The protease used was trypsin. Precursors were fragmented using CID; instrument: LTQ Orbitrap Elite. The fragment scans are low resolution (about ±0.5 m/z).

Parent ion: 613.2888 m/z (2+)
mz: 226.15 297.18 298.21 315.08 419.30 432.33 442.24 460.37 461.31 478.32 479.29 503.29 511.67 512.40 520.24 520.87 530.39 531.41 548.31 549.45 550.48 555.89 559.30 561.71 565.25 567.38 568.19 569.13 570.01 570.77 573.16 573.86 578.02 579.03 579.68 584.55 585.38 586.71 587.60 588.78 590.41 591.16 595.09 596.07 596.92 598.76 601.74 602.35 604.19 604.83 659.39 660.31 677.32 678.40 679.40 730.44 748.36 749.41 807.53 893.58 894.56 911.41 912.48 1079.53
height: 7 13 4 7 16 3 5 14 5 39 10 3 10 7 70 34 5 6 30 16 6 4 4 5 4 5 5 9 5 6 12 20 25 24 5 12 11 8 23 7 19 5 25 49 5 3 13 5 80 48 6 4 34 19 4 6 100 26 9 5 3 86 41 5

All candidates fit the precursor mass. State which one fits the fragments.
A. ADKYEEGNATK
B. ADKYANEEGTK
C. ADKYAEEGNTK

Answer: C
b and y ions that find a matching peak: 7 for A, 10 for B and 13 for C.

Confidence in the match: near certain
Peak annotations: y4 419.30, y5 +E 548.31, y6 +E 677.32, y7 +A 748.36, y8 +Y 911.41, y9^2 +K 520.24, y10^2 +D 578.02, b3 +ADK 315.08, b4 +Y 478.32, b6 +AE 678.40, b7 +E 807.53, b10 +GNT 1079.53, y5-18 530.39, y6-18 659.39, y7-18 730.44, y8-18 893.58, b3-18 297.18, b4-18 460.37, parent-18^2 604.19, b4 isotope 479.29, b6 isotope 679.40, y7 isotope 749.41, y8-18 isotope 894.56, y8 isotope 912.48